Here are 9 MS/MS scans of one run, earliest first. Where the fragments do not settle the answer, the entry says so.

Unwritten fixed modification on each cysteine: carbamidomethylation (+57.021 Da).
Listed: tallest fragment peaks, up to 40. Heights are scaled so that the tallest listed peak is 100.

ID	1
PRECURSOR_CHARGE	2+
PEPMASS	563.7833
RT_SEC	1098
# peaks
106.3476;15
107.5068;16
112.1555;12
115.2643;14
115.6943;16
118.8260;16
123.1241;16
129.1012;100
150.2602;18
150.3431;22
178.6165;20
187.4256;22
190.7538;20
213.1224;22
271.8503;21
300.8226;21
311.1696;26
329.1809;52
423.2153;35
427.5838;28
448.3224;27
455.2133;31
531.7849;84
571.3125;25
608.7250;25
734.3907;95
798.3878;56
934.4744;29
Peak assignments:
* 311.17 = b_3-H2O
* 329.18 = b_3
* 455.21 = y_7-H2O++
* 531.78 = parent-CH4SO++
* 734.39 = y_6-CH4SO
* 798.39 = y_6
* 934.47 = y_8-CH4SO
Sequences that fit:
1) KAEPEHIM[+15.9949]R [tentative, 60%]

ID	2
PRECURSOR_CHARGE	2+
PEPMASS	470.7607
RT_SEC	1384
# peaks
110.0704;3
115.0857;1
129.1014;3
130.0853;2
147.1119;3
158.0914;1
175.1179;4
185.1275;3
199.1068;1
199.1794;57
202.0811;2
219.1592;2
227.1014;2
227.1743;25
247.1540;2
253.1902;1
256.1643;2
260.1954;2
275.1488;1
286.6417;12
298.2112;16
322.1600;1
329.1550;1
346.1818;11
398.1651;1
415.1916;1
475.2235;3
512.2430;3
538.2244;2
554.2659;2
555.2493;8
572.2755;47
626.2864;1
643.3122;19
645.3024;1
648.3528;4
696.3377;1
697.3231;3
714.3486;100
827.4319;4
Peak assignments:
* 158.09 = y_1-NH3
* 175.12 = y_1
* 185.13 = internal IA
* 199.11 = internal PE-CO
* 199.18 = a_2
* 227.10 = internal PE
* 227.17 = b_2
* 256.16 = internal IAA
* 286.64 = y_5++
* 298.21 = b_3
* 322.16 = y_6++
* 329.16 = y_3-NH3
* 346.18 = y_3
* 398.17 = internal PEGN
* 475.22 = y_4
* 554.27 = y_5-H2O
* 555.25 = y_5-NH3
* 572.28 = y_5
* 626.29 = y_6-NH3
* 643.31 = y_6
* 696.34 = y_7-H2O
* 697.32 = y_7-NH3
* 714.35 = y_7
* 827.43 = y_8
Sequences that fit:
1) LIAAPEGNR [firm, 99%]
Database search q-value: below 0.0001; Order taken from the database: G7-N8

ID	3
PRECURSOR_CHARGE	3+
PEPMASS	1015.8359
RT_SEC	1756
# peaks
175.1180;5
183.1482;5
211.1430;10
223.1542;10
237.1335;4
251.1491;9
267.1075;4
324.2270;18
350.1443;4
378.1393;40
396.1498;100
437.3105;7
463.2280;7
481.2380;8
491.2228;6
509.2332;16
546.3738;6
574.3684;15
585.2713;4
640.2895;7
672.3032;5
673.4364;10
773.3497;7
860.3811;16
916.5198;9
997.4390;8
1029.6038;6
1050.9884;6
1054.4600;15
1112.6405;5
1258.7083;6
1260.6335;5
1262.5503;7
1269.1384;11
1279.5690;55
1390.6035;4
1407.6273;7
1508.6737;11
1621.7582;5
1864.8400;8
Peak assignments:
* 175.12 = y_1
* 183.15 = internal IP-CO
* 211.14 = internal IP
* 223.15 = internal HI-CO
* 237.13 = internal HV
* 251.15 = internal HI
* 267.11 = internal EH
* 324.23 = internal IPI
* 378.14 = b_3-H2O
* 396.15 = b_3
* 437.31 = internal IPIL
* 481.24 = a_4
* 491.22 = b_4-H2O
* 509.23 = b_4
* 574.37 = internal PILIH
* 585.27 = y_5
* 640.29 = y_12++
* 672.30 = y_6
* 673.44 = internal PILIHV
* 773.35 = y_7
* 860.38 = y_8
* 997.44 = y_9
* 1050.99 = y_19++
* 1054.46 = y_10
* 1260.63 = y_23-NH3++
* 1262.55 = y_12-NH3
* 1269.14 = y_23++
* 1279.57 = y_12
* 1390.60 = y_13-NH3
* 1407.63 = y_13
* 1508.67 = y_14
* 1621.76 = y_15
* 1864.84 = y_17
Sequences that fit:
1) EEHIPILIHVNELTQPQGHSTSGSHER [firm, 99%]
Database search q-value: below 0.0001; Order taken from the database: E1-H3, P5-I8, H9-V10, N11-E12, P16-Q17, G23-E26

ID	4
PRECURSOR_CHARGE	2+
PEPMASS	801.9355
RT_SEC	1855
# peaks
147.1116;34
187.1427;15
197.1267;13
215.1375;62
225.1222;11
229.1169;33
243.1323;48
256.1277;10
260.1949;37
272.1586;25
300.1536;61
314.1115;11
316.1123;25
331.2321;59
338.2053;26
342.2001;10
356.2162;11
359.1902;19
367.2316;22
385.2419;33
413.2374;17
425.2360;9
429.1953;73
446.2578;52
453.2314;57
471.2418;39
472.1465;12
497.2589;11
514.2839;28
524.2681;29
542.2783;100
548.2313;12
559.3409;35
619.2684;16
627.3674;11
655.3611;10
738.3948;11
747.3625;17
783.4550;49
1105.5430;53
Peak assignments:
* 147.11 = y_1
* 187.14 = a_2
* 197.13 = b_2-H2O
* 215.14 = b_2
* 256.13 = internal PAS
* 272.16 = internal TIG
* 359.19 = y_3
* 367.23 = b_4-H2O
* 385.24 = b_4
* 548.23 = internal PASYE
* 619.27 = internal PASYEA
* 1105.54 = y_10
Sequences that fit:
1) ITIGLPASYEAKPDK [good, 90%]
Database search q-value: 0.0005; Order taken from the database: I1-T2, I3-G4, P6-K12, P13-D14

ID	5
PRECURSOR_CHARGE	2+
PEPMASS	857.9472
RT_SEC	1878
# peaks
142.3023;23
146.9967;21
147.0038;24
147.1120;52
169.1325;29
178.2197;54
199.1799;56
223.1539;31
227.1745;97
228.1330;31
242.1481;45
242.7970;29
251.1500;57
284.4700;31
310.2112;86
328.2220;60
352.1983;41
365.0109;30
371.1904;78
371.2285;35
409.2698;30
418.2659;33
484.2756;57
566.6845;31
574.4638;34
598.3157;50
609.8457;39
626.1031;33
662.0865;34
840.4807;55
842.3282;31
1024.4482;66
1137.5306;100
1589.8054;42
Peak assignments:
* 147.11 = y_1
* 199.18 = a_2
* 227.17 = b_2
* 310.21 = b_3-H2O
* 328.22 = b_3
* 352.20 = internal TIH
* 418.27 = y_4
* 1024.45 = y_10
* 1137.53 = y_11
Sequences that fit:
1) IITIHLGNGCSMTAVK [good, 90%]
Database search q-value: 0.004; Order taken from the database: I4-H5, G7-M12, T13-V15

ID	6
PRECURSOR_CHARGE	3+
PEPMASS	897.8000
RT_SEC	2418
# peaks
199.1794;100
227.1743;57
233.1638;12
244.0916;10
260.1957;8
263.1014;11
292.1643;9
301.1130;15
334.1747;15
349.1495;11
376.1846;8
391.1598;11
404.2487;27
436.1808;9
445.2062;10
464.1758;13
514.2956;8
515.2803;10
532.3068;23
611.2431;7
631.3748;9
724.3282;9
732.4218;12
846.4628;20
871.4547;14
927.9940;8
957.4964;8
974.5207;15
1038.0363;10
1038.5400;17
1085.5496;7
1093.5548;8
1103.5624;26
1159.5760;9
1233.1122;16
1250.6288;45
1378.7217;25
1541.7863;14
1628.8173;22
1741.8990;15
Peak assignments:
* 199.18 = a_2
* 227.17 = b_2
* 244.09 = internal DQ
* 260.20 = y_2
* 263.10 = internal FD
* 292.16 = internal YK
* 301.11 = internal DQG
* 334.17 = internal GYI
* 349.15 = internal QGY
* 376.18 = internal LFD
* 391.16 = internal FDQ
* 404.25 = y_4
* 464.18 = internal DQGY
* 514.30 = y_5-H2O
* 515.28 = y_5-NH3
* 532.31 = y_5
* 631.37 = y_6
* 732.42 = y_7
* 846.46 = y_8
* 871.45 = y_15++
* 927.99 = y_16++
* 957.50 = y_9-NH3
* 974.52 = y_9
* 1038.04 = y_18++
* 1038.54 = y_18++ M+1
* 1085.55 = y_10-H2O
* 1093.55 = y_19-NH3++
* 1103.56 = y_10
* 1159.58 = y_20++
* 1233.11 = y_21++
* 1250.63 = y_11
* 1378.72 = y_12
* 1541.79 = y_13
* 1628.82 = y_14
* 1741.90 = y_15
Sequences that fit:
1) ILFDQGYILSYKFEQNTVQGSIK [firm, 99%]
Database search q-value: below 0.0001; Order taken from the database: D4-Q5, G6-Y7, G20-S21, I22-K23

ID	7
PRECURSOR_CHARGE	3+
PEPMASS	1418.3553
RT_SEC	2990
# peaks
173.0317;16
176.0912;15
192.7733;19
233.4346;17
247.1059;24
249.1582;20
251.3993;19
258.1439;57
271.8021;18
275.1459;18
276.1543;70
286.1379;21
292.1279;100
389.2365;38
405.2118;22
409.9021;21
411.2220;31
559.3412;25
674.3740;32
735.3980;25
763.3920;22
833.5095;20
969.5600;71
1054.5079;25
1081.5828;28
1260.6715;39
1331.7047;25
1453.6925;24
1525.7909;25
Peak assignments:
* 258.14 = y_2-H2O
* 276.15 = y_2
* 286.14 = internal VDA
* 292.13 = b_3
* 389.24 = y_3
* 405.21 = b_4
* 411.22 = internal PVVD
* 559.34 = y_5
* 674.37 = y_6
* 763.39 = y_14++
* 969.56 = y_9
* 1260.67 = y_11
* 1331.70 = y_12
* 1525.79 = y_14
Sequences that fit:
1) GAYLYDEDGNKLIDYINSWGPMVLGHAYQPVVDAVIEK [good, 90%]
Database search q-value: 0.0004; Order taken from the database: G1-Y3, Y5-L24, G25-H26, Y28-Q29, P30-V32, A34-V35, E37-K38

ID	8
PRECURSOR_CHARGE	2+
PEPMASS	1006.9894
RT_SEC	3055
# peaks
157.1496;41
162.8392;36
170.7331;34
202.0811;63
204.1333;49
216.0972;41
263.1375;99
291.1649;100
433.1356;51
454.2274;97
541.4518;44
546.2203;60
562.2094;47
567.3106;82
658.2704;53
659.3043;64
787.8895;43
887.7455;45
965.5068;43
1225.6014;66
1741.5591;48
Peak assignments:
* 202.08 = b_2
* 204.13 = y_2
* 291.16 = y_3
* 433.14 = internal DAMD
* 454.23 = y_4
* 562.21 = b_6
* 567.31 = y_5
* 658.27 = b_7-NH3
* 1225.60 = y_11
Sequences that fit:
1) NSSDSALIIDAMDLLYSGK [good, 90%]
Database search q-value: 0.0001; Order taken from the database: N1-S2, S3-A6, I9-L14, G18-K19

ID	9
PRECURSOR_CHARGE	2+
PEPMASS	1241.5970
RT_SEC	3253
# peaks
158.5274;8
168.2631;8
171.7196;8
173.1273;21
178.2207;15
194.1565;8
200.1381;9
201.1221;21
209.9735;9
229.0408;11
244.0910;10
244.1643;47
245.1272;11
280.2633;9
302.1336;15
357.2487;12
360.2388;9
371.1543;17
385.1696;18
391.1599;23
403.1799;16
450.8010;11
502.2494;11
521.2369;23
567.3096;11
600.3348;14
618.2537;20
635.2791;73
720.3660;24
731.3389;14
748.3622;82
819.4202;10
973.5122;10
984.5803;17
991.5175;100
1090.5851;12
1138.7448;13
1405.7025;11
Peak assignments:
* 173.13 = a_2
* 201.12 = b_2
* 244.16 = y_2
* 302.13 = internal SDV
* 357.25 = y_3
* 385.17 = b_4-H2O
* 391.16 = internal FEN
* 403.18 = b_4
* 502.25 = b_5
* 521.24 = internal PFFE
* 600.33 = y_5
* 635.28 = internal PFFEN
* 748.36 = internal PFFENI
* 973.51 = y_8-H2O
* 991.52 = y_8
* 1090.59 = y_9
* 1405.70 = y_12
Sequences that fit:
1) SISDVLDM[+15.9949]TVDEAVPFFENIPK [good, 90%]
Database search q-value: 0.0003; Order taken from the database: S1-I2, S3-D4, L6-V10, D11-A13, P15-F17, E18-N19, P21-K22

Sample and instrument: Source organism: Flavobacterium johnsoniae UW101. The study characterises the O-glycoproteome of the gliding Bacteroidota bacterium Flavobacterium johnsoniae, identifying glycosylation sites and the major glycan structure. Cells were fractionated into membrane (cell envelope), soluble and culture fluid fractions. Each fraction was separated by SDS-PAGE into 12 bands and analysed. Experimental condition: strain: UW101; material: soluble fraction; extract: SDS-PAGE gel bands, trypsin digest. Digested with trypsin. Data were collected on Orbitrap Fusion Lumos.